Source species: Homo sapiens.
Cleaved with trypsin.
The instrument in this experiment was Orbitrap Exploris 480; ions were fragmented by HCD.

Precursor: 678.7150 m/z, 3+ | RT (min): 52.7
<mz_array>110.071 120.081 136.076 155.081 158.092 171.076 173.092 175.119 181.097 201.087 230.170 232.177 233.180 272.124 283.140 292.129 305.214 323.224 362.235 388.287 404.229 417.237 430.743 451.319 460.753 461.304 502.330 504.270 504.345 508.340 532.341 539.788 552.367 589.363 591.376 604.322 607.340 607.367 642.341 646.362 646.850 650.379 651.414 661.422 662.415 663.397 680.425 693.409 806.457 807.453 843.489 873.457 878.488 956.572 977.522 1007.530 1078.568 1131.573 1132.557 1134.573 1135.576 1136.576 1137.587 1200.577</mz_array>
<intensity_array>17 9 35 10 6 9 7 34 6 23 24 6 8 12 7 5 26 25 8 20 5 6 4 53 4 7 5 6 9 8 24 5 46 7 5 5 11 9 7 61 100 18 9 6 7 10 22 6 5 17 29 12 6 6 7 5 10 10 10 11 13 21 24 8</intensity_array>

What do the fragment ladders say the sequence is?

Precursor m/z 678.7150, charge 3+, neutral mass 2033.123 Da.

Beginning at water plus a proton (19.018), read the y ions from the C-terminus:
y1 451.319: +432.301 = K(+304.21)
y2 552.367: +101.048 = T
y3 680.425: +128.058 = Q
y4 843.489: +163.064 = Y
y5 956.572: +113.083 = L/I
From the final y ion to the full peptide (MH+): 1077.56 = an unresolved gap

b ions, from the N-terminus, starting at a proton (1.007):
b? 607.367: +606.360 = an unresolved gap
b? 807.453: +200.086 = perhaps A + E (order unknown)
b? 878.488: +71.035 = A
b? 1007.530: +129.042 = E
b? 1078.568: +71.038 = A

From these steps alone: (606.360 Da)(200.086 Da)AEALYQTK(+304.21). Mass does not tell L from I, so L stands for either.

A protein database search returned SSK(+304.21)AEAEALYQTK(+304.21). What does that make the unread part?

SSK(+304.21) accounts for the 606.360 gap (calc. 606.366).
AE accounts for the 200.086 gap (calc. 200.080).
The whole peptide comes to 2033.129 Da, against 2033.123 measured.

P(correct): 0.99
Marked peaks: y(1) 451.32 | y(2) 552.37 | y(3) 680.43 | y(4) 843.49 | y(5) 956.57 | b(3) 607.37 | b(5) 807.45 | b(5)^2 404.23 | b(6) 878.49 | b(7) 1007.53 | b(7)^2 504.27 | b(8) 1078.57 | b(8)^2 539.79 | y(3)-H2O 662.42 | y(3)-NH3 663.40 | b(3)-H2O 589.36 | b(6)-H2O^2 430.74 | AEA internal 272.12 | SK(+304.21)A internal 591.38 | immonium Y 136.08 | intact tag 305.21